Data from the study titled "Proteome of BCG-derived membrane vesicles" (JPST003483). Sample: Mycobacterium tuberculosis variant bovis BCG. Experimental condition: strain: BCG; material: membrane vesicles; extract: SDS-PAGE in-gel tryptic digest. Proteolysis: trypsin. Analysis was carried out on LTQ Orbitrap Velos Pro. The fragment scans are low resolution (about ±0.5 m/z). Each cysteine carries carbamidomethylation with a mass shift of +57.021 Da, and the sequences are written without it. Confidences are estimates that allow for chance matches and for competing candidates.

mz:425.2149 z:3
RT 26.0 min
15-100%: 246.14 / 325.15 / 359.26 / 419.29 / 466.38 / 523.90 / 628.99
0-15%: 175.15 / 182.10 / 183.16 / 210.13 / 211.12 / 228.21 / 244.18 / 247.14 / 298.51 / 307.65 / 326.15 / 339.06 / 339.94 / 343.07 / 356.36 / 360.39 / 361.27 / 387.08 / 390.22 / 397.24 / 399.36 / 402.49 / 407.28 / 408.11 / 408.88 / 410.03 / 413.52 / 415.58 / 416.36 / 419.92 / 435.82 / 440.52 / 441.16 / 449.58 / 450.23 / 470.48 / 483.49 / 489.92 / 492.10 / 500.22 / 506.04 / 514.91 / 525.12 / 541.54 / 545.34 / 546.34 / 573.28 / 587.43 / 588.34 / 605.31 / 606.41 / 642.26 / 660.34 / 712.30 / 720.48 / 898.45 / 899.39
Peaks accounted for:
211.12,b2-NH3
246.14,y2
307.65,b5^2
325.15,b3-H2O
359.26,y3
360.39,y3 M+1
408.88,y6^2
419.29,prec-H2O^3
449.58,b7-H2O^2 or b7-NH3^2
466.38,y7^2
523.90,y8^2
545.34,y4
546.34,y4 M+1
Interpretation: QVDDRDWIAR
Confidence in the match: very high, 99%
Elemental formula: C54H84N18O18; Precursor mass error: +1.4 ppm; Matched intensity: 60%; Bonds covered: 7 of 9; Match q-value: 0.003; Taxon: Mycobacterium tuberculosis; Precursor neutral mass: 1272.623 Da; Residues whose order the peaks leave open: Q1-V2, A9-R10